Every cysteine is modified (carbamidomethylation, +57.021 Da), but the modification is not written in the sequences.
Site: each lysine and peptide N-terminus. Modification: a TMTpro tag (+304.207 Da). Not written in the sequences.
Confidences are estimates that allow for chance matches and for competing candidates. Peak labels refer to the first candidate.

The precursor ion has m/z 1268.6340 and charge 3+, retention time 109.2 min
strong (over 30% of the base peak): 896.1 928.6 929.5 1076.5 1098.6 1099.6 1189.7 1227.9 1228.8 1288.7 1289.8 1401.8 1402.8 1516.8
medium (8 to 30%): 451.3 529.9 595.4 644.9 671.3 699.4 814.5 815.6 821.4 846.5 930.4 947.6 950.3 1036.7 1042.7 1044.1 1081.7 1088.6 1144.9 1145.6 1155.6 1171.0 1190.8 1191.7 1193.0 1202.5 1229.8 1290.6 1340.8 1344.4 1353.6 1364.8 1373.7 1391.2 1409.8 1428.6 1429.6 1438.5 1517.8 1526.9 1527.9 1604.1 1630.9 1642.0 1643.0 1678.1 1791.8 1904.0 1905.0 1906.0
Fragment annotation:
y1: 451.3
b8++: 595.4
b9++: 644.9
y3: 699.4
y4: 814.5
y12++: 821.4
b5: 846.5
b13++: 896.1
y5: 928.6
b6-H2O: 929.5
b6-H2O 13C: 930.4
b6: 947.6
b7: 1076.5
y7: 1098.6
y17++: 1144.9
b8: 1189.7
b8 13C: 1190.8
y18++: 1202.5
y8: 1227.9
y8 13C: 1228.8
b9: 1288.7
b9 13C: 1289.8
y9: 1340.8
b21++: 1353.6
y21++: 1364.8
b10: 1401.8
b10 13C: 1402.8
y22++ or b23-H2O++: 1429.6
b11: 1516.8
b11 13C: 1517.8
y11: 1526.9
y11 13C: 1527.9
b26++: 1604.1
b12: 1630.9
y12: 1642.0
y12 13C: 1643.0
b14: 1904.0
b14 13C: 1905.0
Peptide: SPEEVTELVLDNCLCVN(+0.98)GEIEGLNDTFK
Confidence in the match: favoured
Alternatives: SPEEVTELVLDNCLCVNGEIEGLN(+0.98)DTFK - outside chance
Too few site-determining ions to place the modification firmly.
Protein: Acidic leucine-rich nuclear phosphoprotein 32 family member E (ANP32E, Q9BTT0) | Measured neutral mass: 3802.880 Da

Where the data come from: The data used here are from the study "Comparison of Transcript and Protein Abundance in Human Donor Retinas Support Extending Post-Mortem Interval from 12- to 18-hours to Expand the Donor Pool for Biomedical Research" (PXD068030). Origin (species): Homo sapiens. Sample details: material: retina (macular punch inferior to fovea); mixed in multiplex: post-mortem interval 12 h and 18 h, 7 donors; fraction: high pH fraction 23% acetonitrile. The proteins were cleaved with trypsin. Setup: Orbitrap Eclipse, CID. The fragment scans are low resolution (about ±0.5 m/z).